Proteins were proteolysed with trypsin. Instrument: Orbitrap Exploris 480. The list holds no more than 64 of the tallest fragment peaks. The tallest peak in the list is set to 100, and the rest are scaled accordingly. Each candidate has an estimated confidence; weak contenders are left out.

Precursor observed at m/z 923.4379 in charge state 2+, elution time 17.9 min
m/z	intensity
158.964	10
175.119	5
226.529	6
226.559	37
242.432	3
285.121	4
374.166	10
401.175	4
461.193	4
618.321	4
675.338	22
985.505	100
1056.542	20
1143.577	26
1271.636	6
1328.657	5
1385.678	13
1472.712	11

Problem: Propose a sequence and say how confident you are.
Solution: SSQASGGQSAPGGVGPSSATR
Confidence: 0.99

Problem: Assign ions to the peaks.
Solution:
175.12 → y1
618.32 → y6
675.34 → y7
985.51 → y11
1056.54 → y12
1143.58 → y13
1271.64 → y14
1328.66 → y15
1385.68 → y16
1472.71 → y17
374.17 → b4
285.12 → b3-H2O